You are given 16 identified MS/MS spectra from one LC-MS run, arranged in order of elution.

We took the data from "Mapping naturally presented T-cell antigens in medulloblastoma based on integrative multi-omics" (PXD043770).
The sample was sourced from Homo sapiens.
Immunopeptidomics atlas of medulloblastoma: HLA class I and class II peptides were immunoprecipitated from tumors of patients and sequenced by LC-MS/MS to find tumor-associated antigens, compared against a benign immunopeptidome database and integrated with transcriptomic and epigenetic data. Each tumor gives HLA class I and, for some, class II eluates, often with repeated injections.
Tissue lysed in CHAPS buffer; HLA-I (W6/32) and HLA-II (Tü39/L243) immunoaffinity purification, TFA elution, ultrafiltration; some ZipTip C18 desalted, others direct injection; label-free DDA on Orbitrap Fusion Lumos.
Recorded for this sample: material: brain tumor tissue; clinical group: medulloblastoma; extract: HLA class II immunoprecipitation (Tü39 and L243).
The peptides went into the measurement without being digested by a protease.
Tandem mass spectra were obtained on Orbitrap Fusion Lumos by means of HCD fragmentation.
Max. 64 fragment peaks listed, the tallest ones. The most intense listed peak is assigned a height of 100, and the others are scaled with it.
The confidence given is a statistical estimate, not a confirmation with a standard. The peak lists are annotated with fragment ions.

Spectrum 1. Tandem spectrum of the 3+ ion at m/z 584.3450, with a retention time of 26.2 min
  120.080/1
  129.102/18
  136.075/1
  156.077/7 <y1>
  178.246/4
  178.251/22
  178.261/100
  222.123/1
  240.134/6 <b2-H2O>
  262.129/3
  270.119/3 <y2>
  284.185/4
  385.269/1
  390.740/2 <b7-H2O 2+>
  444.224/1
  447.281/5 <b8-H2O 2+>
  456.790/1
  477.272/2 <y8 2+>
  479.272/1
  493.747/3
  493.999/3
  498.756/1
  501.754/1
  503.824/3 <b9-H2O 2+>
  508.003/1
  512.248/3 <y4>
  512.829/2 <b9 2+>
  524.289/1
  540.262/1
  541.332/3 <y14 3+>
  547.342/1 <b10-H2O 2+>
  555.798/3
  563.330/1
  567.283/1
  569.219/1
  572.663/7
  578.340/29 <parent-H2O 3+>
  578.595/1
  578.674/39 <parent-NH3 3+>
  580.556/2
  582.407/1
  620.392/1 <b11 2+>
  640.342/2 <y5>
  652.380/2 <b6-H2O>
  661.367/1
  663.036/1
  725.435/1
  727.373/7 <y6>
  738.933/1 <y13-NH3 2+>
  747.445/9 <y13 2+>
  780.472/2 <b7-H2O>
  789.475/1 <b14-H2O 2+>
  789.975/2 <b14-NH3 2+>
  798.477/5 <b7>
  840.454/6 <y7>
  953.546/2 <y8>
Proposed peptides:
1. EKGKNIKIISKIENH [99%]

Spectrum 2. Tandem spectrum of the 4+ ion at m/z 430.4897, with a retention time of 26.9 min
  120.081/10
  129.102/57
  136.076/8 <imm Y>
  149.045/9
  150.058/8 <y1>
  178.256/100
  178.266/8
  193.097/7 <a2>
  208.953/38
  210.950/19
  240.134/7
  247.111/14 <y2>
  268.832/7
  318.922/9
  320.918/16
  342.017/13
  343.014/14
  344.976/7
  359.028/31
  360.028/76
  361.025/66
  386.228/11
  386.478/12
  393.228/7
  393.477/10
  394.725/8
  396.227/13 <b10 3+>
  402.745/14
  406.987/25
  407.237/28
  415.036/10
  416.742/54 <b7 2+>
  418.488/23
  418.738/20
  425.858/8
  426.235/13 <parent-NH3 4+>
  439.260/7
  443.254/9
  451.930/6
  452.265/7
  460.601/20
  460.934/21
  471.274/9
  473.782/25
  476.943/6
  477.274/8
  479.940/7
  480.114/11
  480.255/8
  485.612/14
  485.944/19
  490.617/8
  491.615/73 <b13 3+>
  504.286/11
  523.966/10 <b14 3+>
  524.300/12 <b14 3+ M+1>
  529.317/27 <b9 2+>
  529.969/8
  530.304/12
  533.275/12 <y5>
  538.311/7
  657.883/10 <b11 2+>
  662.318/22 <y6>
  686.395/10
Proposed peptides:
1. GYRVRVTPKEKTGPM [90%]

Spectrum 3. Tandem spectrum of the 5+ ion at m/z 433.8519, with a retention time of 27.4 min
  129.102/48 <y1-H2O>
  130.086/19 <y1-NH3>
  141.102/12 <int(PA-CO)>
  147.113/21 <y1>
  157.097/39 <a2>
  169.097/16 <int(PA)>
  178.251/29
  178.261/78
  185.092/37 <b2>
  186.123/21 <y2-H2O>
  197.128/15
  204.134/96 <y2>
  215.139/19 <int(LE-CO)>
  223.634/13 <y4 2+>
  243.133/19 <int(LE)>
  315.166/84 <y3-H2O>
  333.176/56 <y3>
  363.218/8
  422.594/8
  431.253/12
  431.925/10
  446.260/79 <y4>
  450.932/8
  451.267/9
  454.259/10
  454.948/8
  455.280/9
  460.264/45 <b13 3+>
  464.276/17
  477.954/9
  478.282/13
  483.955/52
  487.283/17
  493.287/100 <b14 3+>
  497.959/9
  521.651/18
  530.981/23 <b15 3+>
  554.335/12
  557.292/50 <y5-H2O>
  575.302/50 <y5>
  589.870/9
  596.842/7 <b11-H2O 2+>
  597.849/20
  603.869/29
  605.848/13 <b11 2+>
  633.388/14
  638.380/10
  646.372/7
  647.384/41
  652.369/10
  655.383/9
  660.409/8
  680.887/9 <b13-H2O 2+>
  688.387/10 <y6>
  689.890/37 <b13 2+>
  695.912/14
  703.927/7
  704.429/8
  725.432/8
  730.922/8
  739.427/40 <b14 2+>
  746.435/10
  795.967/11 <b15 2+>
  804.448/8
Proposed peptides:
1. SPSPKRATKKEPAVLELEGK [90%]

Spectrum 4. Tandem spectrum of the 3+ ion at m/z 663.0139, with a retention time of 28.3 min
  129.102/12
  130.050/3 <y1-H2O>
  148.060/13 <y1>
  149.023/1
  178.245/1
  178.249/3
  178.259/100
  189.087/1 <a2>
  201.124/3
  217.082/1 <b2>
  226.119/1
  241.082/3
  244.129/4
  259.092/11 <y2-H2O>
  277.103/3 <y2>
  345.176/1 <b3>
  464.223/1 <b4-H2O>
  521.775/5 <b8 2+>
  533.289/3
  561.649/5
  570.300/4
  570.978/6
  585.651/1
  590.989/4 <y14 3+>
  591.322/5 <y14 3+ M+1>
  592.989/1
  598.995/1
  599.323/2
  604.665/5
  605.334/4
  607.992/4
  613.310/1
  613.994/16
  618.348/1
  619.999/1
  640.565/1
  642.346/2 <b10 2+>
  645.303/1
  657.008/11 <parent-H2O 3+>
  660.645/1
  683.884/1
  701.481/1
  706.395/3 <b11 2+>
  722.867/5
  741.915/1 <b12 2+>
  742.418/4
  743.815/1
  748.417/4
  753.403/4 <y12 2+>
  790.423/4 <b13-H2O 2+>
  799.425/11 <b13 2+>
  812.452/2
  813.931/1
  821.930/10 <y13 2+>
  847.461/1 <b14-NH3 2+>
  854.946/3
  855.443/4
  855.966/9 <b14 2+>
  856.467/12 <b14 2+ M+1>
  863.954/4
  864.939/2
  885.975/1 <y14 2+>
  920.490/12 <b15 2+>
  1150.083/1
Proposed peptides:
1. TDKHFREKLQKADIEE [99%]

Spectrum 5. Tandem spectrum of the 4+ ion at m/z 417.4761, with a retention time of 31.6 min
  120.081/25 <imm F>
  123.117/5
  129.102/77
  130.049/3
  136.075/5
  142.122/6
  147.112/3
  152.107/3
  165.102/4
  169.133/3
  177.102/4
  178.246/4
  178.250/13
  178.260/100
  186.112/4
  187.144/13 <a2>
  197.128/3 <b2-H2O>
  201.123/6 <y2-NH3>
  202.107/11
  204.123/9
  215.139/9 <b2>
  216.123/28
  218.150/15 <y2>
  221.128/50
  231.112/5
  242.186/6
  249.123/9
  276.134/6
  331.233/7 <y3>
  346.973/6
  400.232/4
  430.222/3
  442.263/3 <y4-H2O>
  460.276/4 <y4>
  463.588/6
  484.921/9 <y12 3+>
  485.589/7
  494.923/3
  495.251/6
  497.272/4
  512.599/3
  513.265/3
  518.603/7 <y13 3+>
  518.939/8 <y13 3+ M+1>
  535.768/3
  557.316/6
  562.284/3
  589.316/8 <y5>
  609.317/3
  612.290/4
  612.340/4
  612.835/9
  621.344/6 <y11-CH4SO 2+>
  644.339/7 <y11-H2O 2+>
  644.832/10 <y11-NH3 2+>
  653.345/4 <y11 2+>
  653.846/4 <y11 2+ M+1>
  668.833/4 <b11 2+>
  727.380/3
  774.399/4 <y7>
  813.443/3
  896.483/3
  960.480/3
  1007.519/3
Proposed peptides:
1. LTFQM[Oxidation]KKNAEELKA [99%]

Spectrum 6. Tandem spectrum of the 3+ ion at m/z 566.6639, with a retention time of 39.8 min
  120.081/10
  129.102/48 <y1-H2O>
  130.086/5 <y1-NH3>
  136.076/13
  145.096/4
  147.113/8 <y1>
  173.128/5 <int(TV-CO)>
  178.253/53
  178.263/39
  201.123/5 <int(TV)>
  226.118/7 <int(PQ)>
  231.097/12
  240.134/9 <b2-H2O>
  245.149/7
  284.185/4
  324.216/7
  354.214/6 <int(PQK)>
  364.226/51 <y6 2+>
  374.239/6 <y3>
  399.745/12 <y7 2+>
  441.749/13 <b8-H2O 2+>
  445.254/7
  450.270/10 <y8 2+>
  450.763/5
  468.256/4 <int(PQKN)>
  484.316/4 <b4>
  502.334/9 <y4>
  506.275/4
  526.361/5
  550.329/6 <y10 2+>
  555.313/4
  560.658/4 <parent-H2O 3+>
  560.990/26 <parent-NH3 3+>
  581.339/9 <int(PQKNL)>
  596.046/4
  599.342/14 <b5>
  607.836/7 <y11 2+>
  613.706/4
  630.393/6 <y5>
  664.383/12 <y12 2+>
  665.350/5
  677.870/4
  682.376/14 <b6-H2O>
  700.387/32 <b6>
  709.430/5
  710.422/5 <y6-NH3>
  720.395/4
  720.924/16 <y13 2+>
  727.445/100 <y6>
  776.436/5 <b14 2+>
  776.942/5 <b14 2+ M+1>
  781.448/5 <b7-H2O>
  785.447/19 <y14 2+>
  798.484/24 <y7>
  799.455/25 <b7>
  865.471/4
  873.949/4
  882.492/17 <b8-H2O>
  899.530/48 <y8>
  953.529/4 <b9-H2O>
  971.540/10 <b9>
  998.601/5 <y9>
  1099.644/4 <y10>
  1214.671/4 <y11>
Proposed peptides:
1. KELLDTVTAPQKNLK [99%]

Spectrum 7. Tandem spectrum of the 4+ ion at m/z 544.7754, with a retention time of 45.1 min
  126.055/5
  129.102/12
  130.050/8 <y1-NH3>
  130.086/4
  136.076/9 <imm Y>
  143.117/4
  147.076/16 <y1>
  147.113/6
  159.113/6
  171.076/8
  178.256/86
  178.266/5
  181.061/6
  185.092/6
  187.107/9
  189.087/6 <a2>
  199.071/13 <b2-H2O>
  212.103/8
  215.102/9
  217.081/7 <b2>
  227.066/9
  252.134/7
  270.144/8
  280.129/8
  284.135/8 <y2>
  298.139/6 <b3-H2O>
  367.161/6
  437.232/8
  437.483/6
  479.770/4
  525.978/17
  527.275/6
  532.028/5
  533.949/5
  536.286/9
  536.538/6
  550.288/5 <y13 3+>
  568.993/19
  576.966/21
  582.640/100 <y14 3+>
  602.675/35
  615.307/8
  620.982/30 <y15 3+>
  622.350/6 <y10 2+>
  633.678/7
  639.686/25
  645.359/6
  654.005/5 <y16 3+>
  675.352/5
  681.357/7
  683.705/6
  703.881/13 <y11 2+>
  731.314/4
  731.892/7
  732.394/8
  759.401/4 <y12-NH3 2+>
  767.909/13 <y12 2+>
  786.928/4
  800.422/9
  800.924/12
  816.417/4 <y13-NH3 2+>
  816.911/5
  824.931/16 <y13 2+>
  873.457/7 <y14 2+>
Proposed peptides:
1. ESVDPNQYYKIRSQAIHQ [99%]

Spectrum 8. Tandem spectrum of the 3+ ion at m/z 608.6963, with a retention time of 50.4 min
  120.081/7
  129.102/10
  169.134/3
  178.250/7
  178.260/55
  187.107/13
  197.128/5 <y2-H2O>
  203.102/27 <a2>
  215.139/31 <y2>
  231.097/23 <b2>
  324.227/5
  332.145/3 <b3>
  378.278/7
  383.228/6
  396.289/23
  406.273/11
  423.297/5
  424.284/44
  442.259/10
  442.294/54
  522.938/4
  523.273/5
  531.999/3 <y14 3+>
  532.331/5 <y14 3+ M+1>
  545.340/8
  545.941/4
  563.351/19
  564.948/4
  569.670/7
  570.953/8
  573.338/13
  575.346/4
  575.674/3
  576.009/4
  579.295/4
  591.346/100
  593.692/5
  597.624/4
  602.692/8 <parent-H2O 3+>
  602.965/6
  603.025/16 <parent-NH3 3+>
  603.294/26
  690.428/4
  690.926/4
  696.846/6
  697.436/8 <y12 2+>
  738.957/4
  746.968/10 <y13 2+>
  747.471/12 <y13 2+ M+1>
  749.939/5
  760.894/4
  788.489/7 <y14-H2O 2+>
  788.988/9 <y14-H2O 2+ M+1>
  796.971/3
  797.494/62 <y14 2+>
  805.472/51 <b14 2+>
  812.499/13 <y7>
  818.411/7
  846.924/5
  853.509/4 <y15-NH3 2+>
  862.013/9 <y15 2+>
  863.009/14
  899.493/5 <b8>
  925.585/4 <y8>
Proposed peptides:
1. TETVLRQAIAERIKPV [90%]

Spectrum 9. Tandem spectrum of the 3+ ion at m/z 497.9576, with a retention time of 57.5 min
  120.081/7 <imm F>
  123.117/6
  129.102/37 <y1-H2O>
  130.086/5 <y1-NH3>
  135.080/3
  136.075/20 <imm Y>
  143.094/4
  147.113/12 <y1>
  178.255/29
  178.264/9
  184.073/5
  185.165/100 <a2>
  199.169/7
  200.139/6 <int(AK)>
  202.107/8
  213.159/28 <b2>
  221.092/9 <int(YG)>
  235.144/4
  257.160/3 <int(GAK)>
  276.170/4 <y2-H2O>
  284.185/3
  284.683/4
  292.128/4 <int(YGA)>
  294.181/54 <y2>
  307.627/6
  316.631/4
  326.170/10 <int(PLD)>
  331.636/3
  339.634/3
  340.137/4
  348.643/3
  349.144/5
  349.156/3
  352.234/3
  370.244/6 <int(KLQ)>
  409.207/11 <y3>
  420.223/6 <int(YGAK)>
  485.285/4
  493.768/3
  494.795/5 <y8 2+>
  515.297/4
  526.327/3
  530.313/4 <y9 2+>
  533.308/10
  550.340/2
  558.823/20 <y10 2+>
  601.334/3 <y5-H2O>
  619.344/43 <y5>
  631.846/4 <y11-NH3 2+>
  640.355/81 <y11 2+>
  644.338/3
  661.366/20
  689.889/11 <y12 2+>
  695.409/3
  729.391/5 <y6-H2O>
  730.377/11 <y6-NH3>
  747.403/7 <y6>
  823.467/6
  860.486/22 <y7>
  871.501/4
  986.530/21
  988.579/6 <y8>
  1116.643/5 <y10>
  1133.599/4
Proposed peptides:
1. LVYGAKLQPLDFK [99%]

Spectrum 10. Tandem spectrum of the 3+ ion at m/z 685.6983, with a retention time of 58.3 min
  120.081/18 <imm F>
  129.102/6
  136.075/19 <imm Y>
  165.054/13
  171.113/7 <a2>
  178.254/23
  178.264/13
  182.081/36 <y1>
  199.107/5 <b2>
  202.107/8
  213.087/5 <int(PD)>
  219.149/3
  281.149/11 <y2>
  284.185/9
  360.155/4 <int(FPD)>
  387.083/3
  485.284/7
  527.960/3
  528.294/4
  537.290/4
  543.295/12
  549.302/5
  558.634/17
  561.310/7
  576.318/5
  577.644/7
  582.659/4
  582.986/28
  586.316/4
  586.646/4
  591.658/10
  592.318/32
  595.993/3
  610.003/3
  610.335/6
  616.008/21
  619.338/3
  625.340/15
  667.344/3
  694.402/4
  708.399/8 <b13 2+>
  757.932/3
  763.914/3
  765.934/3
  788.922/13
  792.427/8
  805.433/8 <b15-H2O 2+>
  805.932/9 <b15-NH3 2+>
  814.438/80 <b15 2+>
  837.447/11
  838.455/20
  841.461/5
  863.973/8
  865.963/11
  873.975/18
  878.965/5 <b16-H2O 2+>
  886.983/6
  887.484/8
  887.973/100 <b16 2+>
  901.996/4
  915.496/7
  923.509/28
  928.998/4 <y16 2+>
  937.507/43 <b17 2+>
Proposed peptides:
1. TPGAGRFVPRKTFPDFVY [90%]

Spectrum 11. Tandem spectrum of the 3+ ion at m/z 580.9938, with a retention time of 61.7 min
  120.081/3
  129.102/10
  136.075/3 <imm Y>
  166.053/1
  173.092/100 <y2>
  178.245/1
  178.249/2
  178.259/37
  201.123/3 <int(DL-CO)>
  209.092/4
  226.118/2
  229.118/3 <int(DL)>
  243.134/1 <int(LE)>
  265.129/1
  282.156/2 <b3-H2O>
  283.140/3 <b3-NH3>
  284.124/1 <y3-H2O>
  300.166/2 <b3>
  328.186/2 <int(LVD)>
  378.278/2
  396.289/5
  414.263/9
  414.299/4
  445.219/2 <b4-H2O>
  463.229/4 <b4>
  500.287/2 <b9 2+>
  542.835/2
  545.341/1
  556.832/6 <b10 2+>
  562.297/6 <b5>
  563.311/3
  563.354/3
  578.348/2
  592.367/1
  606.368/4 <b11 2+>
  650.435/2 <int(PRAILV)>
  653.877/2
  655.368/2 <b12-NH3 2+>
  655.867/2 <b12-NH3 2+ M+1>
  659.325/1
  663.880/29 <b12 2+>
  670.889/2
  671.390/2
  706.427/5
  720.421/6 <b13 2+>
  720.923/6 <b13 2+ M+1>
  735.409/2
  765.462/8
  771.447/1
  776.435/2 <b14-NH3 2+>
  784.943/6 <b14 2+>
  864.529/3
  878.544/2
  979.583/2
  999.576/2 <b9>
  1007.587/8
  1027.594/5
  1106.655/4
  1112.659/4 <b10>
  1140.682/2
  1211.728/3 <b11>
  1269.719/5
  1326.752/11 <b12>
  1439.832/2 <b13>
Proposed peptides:
1. GNKYVPRAILVDLEPG [99%]

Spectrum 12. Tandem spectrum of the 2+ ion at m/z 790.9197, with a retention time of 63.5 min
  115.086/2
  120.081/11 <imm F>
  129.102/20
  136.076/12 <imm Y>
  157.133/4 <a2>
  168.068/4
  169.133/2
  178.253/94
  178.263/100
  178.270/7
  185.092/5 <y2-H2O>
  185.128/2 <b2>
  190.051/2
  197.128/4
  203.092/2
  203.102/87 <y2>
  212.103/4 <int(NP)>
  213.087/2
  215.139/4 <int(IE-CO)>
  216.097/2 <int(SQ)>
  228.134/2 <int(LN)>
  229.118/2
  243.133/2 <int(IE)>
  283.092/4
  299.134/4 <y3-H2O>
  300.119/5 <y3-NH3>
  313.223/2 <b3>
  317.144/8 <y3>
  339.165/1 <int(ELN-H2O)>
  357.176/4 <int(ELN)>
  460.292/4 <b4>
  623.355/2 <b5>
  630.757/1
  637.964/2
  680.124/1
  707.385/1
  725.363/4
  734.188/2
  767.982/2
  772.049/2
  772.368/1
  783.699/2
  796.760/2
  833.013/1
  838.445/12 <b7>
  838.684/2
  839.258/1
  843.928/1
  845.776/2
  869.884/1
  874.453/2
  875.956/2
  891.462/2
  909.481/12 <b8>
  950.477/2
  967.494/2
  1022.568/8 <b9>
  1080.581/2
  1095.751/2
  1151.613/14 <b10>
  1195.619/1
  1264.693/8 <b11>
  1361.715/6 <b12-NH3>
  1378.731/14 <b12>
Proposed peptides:
1. AIKFYSQAIELNPS [99%]

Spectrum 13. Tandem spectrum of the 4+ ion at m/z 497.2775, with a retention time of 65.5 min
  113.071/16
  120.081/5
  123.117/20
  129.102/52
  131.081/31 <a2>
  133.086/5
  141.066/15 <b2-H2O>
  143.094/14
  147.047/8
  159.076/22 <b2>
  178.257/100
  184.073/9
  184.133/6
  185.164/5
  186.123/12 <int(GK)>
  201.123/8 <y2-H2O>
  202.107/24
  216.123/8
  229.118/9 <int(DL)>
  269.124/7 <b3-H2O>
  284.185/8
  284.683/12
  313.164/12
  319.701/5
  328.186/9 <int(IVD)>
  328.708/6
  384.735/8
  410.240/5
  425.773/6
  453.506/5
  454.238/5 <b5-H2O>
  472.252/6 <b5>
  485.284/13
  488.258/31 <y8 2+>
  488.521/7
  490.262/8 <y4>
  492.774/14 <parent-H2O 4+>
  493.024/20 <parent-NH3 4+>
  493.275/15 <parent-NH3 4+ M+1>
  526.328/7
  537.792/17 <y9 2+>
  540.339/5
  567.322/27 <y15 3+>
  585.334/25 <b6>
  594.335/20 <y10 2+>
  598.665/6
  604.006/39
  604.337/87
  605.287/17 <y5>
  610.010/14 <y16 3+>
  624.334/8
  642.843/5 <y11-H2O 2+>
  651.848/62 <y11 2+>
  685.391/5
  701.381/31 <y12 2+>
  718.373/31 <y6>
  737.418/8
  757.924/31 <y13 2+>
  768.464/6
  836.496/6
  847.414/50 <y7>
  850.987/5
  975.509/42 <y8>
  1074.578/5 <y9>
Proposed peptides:
1. GTQGKIVDLVKELDRDTV [99%]

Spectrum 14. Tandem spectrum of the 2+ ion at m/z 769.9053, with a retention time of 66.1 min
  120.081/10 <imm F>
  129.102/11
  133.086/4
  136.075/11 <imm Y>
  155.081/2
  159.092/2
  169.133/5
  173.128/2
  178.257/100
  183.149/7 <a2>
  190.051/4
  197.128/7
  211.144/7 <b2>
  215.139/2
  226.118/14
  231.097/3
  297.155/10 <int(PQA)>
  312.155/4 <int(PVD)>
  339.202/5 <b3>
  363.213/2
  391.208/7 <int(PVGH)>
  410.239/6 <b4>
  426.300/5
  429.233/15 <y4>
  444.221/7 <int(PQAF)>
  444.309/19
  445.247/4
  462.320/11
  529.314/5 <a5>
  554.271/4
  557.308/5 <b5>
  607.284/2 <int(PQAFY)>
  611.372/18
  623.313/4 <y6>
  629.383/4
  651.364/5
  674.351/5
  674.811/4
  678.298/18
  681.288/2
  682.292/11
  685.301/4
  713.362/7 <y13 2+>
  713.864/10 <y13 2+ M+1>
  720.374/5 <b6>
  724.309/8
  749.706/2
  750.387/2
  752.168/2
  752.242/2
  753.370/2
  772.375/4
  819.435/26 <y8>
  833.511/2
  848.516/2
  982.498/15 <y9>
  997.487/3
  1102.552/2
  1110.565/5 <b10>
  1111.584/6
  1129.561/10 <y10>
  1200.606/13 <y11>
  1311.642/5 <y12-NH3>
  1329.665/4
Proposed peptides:
1. LPQAFYPVGHPVDV [99%]

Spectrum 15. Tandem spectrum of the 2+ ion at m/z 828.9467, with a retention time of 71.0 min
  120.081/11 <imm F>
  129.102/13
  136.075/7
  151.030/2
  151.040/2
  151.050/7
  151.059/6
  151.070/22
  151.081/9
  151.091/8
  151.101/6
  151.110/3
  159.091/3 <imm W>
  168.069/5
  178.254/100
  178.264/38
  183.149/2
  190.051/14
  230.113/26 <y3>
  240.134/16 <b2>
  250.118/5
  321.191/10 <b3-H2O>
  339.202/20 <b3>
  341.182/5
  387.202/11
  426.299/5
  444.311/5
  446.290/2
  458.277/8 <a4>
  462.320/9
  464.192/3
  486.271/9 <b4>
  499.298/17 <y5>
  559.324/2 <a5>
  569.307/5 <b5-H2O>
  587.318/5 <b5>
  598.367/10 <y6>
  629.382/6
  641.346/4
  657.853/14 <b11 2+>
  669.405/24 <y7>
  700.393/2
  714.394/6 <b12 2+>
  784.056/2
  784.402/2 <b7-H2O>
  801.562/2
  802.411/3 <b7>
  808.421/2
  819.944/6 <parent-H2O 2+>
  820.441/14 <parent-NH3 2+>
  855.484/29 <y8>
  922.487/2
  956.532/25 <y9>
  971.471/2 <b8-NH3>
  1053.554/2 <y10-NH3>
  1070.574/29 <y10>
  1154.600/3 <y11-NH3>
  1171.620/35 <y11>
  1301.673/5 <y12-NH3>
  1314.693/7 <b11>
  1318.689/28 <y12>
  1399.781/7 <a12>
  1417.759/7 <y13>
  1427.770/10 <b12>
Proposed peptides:
1. [Gln->pyro-Glu]-QKVFTNTWAVRIPGG [99%]

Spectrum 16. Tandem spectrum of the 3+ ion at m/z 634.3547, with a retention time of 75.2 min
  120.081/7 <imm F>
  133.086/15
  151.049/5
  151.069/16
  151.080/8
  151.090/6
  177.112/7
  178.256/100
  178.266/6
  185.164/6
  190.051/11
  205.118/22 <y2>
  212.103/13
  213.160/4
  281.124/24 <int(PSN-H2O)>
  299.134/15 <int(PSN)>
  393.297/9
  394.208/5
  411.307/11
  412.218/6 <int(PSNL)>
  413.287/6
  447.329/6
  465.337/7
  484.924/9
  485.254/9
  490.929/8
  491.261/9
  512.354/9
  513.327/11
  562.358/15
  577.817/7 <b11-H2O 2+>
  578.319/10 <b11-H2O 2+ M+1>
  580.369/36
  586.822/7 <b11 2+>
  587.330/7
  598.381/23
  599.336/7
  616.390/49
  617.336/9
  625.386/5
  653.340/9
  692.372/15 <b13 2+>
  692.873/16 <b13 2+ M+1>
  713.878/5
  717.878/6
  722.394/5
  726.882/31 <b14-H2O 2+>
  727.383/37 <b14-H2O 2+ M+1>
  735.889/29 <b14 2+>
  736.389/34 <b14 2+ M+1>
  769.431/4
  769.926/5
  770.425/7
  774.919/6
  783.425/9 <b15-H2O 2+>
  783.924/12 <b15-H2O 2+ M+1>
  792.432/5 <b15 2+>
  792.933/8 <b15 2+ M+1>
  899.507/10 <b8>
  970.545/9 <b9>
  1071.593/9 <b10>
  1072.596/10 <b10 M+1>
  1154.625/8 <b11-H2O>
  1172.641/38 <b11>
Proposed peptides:
1. APSNLRFLATTPNSLLVS [90%]